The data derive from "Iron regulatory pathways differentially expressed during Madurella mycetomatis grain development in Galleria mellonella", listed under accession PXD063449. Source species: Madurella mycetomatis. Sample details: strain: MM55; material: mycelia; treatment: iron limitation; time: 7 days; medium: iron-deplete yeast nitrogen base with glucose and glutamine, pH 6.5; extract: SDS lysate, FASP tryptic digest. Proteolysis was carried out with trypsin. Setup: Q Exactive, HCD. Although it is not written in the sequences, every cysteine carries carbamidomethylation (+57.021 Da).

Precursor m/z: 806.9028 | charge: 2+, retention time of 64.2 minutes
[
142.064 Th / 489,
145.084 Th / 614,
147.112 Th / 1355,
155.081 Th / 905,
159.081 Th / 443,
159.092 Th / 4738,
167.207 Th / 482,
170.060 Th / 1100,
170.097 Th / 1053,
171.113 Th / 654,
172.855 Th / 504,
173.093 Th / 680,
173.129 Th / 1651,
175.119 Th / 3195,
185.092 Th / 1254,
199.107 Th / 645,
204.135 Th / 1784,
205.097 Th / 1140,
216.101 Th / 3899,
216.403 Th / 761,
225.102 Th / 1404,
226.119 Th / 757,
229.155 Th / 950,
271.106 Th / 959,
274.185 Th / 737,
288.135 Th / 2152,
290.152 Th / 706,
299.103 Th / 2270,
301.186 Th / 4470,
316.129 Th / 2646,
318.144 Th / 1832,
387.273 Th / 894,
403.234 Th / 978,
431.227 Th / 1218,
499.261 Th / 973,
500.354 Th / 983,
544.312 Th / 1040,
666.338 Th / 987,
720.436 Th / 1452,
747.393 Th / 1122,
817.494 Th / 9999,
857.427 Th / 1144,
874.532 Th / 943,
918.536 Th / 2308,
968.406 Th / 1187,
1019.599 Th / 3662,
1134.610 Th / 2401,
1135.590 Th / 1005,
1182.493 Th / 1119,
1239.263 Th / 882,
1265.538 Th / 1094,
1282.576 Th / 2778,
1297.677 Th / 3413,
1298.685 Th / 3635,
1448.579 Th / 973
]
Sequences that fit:
#1 WEYDTTPGYILVR	0.99
Mods: none
Formula: C76H109N17O22
Monoisotopic mass: 1611.7933 Da
Precursor error: -1.4 ppm
Cleavages seen: 10 of 12
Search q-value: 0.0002
Neutral mass: 1611.791 Da
Specificity: one end was not made by the enzyme
Ion assignments:
| m/z | ion |
|---|---|
| 175.12 | y1 |
| 274.19 | y2 |
| 387.27 | y3 |
| 500.35 | y4 |
| 720.44 | y6 |
| 817.49 | y7 |
| 918.54 | y8 |
| 1019.60 | y9 |
| 1134.61 | y10 |
| 1297.68 | y11 |
| 316.13 | b2 |
| 288.14 | a2 |
| 155.08 | int. PG |
| 171.11 | int. TP-28 |
| 199.11 | int. TP |
| 318.14 | int. PGY |
| 431.23 | int. PGYI |
| 544.31 | int. PGYIL |
| 159.09 | immonium W |
| 1298.69 | y11 iso1 |